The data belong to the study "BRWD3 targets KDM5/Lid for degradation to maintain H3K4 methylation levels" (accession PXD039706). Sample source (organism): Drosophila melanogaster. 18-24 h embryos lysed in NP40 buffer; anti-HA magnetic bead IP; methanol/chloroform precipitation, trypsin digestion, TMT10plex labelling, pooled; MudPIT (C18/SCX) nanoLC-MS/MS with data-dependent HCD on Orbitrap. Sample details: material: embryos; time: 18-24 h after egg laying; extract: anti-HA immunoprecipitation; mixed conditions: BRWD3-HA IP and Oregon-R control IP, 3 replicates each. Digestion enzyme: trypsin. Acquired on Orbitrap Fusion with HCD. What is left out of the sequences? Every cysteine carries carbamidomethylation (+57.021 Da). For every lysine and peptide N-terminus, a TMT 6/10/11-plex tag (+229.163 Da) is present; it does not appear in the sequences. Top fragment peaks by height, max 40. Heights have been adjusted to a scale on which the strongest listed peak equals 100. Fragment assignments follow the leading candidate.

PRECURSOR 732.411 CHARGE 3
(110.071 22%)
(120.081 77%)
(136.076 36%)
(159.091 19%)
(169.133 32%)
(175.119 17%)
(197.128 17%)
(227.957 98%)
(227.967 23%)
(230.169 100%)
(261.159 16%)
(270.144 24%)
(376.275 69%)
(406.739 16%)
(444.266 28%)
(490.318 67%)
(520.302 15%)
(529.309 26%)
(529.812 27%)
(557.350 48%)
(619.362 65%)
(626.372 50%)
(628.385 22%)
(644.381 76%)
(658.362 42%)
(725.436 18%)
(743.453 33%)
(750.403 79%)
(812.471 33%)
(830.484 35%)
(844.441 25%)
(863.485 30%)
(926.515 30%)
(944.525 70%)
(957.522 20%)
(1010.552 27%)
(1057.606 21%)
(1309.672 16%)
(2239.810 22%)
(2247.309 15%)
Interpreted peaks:
m/z 376.28: y1 +K
m/z 490.32: y2 +N
m/z 619.36: y3 +E
m/z 750.40: y4 +M
m/z 863.49: y5 +L
m/z 1010.55: y6 +F
m/z 444.27: b2 +DV
m/z 557.35: b3 +L
m/z 644.38: b4 +S
m/z 743.45: b5 +V
m/z 830.48: b6 +S
m/z 944.53: b7 +N
m/z 1057.61: b8 +L
m/z 626.37: b4-H2O
m/z 725.44: b5-H2O
m/z 812.47: b6-H2O
m/z 926.52: b7-H2O
m/z 261.16: internal-FL
m/z 120.08: imm F
m/z 230.17: tag ion
Potential peptides:
#1 DVLSVSNLQFLMENK [almost certain, 99%]
Modified residues: only the fixed ones; Molecular formula: C92[13C]8H165N21[15N]2O29S; Calculated mass: 2194.2073 Da; Intensity explained: 64%; Cleavages seen: 13 of 14; Source protein: Signal recognition particle 19 kDa protein (Srp19, P49963); Location: 59-73; Precursor neutral mass: 2194.211 Da